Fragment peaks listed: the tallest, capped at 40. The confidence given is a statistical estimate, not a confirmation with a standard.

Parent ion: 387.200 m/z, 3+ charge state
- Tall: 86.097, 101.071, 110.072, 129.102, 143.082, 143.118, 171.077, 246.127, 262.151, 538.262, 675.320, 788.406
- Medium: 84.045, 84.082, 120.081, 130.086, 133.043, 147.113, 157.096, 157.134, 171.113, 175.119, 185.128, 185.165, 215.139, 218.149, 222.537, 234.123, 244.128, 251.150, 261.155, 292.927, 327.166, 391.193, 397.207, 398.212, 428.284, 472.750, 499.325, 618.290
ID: [Carbamidomethyl]-ASGVLHFESR, 0.65; else none of these, 0.35
Precursor neutral mass: 1158.578 Da
Explained peaks:
175.12  y1+
262.15  y2+
391.19  y3+
538.26  y4+
675.32  y5+
788.41  y6+
472.75  y8++
101.07  a1+
129.10  internal GV-CO
157.10  internal GV
244.13  internal SGV
251.15  internal LH
84.05  immonium E-H2O
86.10  immonium L/I
110.07  immonium H
120.08  immonium F

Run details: The material is from Verticillium dahliae JR2. Protease used: trypsin. Spectra were acquired on Q Exactive HF. The peak lists were processed by MaxQuant, which moves fragments of known charge to their 1+ m/z.